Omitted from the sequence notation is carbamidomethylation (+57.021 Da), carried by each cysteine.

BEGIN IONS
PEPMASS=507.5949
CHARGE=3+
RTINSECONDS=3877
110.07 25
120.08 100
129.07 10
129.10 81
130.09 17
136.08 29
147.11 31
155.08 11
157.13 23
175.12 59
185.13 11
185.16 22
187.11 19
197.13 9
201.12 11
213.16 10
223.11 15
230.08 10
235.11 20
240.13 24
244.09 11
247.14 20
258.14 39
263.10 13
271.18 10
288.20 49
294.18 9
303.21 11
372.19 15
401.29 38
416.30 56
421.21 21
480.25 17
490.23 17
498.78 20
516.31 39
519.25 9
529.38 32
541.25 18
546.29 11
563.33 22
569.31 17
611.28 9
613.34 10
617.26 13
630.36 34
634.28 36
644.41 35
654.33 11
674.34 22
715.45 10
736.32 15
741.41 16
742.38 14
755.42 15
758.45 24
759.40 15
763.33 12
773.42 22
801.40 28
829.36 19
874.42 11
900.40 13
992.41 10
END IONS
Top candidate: KKQDFDENDILR
Confidence: very strong, 99%
Formula: C65H105N19O23
Error: -0.1 ppm
Matched intensity: 33%
Cleavages seen: 8 of 11
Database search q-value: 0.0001
Source protein: Eukaryotic translation initiation factor 5B (Eif5b, Q05D44)
Protein positions: 49-60
Measured neutral mass: 1519.763 Da
Residues the ladder does not order: Q3-F5
Assigned peaks:
120.08,imm. F
129.10,b2^2
175.12,y1
271.18,y2-NH3
288.20,y2
372.19,internal KQD
401.29,y3
516.31,y4
519.25,internal KQDF
630.36,y5
742.38,y6-NH3
759.40,y6
874.42,y7

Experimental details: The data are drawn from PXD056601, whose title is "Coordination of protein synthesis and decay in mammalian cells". Sample origin: Mus musculus. The digesting enzyme was trypsin. The peptide ions were fragmented by HCD; the mass spectrometer was Orbitrap Exploris 480.